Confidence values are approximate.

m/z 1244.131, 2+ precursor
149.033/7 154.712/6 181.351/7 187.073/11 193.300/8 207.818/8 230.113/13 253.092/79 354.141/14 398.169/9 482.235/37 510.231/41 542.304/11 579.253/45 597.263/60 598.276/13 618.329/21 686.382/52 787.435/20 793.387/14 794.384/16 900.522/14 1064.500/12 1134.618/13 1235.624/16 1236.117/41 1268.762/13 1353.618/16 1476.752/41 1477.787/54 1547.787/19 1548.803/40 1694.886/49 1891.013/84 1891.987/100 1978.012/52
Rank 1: HDTGVSPVFAGGVEYAITPEIATR (90%)
Modifications: none
Share of listed intensity explained: 68%
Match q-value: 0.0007
From protein: Outer membrane protein A (ompA, P0A911)
Taxon: Escherichia coli
Termini: one end was not made by the enzyme
Residues the ladder does not order: H1-D2, G4-V5, P7-V8, G11-E14, Y15-A16, P19-R24
Labelled peaks:
ion	m/z
b2	253.09
b3	354.14
a5	482.24
b5	510.23
b6-H2O	579.25
b6	597.26
y6	686.38
y7	787.44
b8	793.39
b16(2+)	794.38
y8	900.52
y10	1134.62
parent-NH3(2+)	1235.62
parent-NH3(2+) 13C	1236.12
b14	1353.62
y14	1476.75
y15	1547.79
y16	1694.89
y18	1891.01
y19	1978.01

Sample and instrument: The sample: organism: Bdellovibrio bacteriovorus; material: cells; extract: whole cell extract; method: Q Exactive, HCD, 120 min gradient. Proteins were proteolysed with trypsin. The fragmentation method was HCD.